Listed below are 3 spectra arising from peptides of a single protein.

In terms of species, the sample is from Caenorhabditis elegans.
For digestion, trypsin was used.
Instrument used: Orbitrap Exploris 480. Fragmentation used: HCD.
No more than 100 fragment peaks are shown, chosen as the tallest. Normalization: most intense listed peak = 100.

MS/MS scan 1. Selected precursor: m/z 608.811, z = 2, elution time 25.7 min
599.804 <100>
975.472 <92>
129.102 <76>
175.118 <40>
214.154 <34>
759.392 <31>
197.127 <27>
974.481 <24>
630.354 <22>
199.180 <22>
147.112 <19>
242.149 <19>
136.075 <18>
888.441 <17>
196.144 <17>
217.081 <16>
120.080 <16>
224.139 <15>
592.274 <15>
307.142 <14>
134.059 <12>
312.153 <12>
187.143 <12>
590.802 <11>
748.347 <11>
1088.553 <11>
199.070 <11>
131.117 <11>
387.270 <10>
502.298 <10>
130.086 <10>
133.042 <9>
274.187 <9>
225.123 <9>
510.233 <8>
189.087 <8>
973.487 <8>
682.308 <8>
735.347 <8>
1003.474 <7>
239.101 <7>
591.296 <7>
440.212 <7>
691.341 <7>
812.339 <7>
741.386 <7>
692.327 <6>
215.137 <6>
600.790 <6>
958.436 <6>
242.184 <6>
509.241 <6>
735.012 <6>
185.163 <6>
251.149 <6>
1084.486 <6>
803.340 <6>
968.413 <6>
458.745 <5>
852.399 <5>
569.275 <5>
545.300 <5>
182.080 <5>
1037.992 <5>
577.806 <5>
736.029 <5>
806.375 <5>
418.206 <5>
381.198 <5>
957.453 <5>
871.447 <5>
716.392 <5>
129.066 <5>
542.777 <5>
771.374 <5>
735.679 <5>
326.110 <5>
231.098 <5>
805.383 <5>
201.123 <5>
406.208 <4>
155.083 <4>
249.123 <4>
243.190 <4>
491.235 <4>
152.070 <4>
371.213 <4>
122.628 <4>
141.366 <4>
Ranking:
1. QLSEEQDLVR (prob. 0.99)
Marked peaks: 175.118 [y1] | 189.087 [int(SE-CO)] | 199.070 [int(SE-H2O)] | 201.123 [int(LS)] | 214.154 [a2] | 217.081 [int(SE)] | 224.139 [b2-H2O] | 225.123 [b2-NH3] | 242.149 [b2] | 274.187 [y2] | 312.153 [b3-NH3] | 387.270 [y3] | 440.212 [b4-H2O] | 502.298 [y4] | 599.804 [p-H2O^2] | 630.354 [y5] | 741.386 [y6-H2O] | 759.392 [y6] | 812.339 [b7-H2O] | 888.441 [y7] | 957.453 [y8-H2O] | 958.436 [y8-NH3] | 975.472 [y8] | 1088.553 [y9]

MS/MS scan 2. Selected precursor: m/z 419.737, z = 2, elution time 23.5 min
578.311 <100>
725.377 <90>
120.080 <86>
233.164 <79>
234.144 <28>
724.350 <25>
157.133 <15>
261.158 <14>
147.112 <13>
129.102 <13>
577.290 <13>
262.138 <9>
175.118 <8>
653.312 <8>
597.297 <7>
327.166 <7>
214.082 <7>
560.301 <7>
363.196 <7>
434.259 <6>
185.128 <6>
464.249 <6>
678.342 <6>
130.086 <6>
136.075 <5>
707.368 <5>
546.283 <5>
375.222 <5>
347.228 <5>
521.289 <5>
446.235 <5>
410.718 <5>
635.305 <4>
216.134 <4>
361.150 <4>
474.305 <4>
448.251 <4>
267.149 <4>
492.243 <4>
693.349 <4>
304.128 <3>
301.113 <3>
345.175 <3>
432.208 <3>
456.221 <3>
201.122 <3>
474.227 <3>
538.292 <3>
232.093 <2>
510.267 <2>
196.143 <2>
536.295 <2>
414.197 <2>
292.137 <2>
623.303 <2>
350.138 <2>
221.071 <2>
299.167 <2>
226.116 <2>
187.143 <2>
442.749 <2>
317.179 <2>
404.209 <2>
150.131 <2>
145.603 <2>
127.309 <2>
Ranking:
1. IFGSSISK (prob. 0.99)
Marked peaks: 120.080 [immonium F] | 129.102 [y1-H2O] | 130.086 [y1-NH3] | 147.112 [y1] | 201.122 [int(SI)] | 214.082 [int(GSS-H2O)] | 216.134 [y2-H2O] | 232.093 [int(GSS)] | 233.164 [a2] | 234.144 [y2] | 261.158 [b2] | 345.175 [int(GSSI)] | 347.228 [y3] | 363.196 [y7^2] | 434.259 [y4] | 464.249 [a5] | 492.243 [b5] | 521.289 [y5] | 560.301 [y6-H2O] | 578.311 [y6] | 707.368 [y7-H2O] | 725.377 [y7]

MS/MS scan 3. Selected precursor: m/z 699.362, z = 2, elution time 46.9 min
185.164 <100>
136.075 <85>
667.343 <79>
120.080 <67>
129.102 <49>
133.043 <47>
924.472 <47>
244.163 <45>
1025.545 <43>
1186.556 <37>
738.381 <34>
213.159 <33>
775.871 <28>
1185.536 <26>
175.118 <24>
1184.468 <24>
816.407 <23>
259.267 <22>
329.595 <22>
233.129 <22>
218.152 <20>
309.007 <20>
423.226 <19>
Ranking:
1. IVC(cam)TSVAPFFEK (prob. 0.99)
Marked peaks: 120.080 [immonium F] | 129.102 [y1-H2O] | 133.043 [immonium C(cam)] | 185.164 [a2] | 213.159 [b2] | 423.226 [y3] | 667.343 [y5] | 738.381 [y6] | 924.472 [y8] | 1025.545 [y9]

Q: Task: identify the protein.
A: Conserved oligomeric Golgi complex subunit 8 (cogc-8, O44502).

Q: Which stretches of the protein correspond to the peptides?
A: QLSEEQDLVR (94-103), IVCTSVAPFFEK (452-463), IFGSSISK (477-484).

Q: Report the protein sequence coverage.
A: 4% of the sequence (30 out of 743 residues).